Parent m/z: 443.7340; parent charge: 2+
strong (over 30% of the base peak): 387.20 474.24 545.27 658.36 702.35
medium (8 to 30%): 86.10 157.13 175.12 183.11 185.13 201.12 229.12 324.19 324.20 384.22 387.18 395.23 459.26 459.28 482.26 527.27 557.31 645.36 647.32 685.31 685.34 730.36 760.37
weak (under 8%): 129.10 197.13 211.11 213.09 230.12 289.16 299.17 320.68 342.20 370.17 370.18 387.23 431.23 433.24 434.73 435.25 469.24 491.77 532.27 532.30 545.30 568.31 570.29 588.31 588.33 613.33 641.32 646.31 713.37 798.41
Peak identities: 175.12 y1 +R, 387.20 y3 +PD, 474.24 y4 +S, 545.27 y5 +A, 658.36 y6 +L, 229.12 b2 +EV, 342.20 b3 +L, 370.17 y3-17, 641.32 y6-17, 320.68 y6-18^2+, 211.11 b2-18, 324.19 b3-18, 395.23 b4-18, 482.26 b5-18, 201.12 a2, 434.73 precursor-18^2+, 185.13 internal-LA, 86.10 L/I immonium
Plausible peptides:
* EVLASPDR (prob. 0.95)
Modifications: none; Monoisotopic mass: 885.4556 Da; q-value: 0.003; Protein: 182 kDa tankyrase-1-binding protein (TNKS1BP1, Q9C0C2); Position in protein: 174-181; Protein's organism: Homo sapiens; Observed mass: 885.453 Da; Order not fixed by the main ion series: E1-V2, P6-D7

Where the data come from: The biological source of the sample is Homo sapiens. Sample conditions: strain: TIG-120; material: dermal fibroblast cells. Enzyme: trypsin. Acquisition instrument: TripleTOF 5600.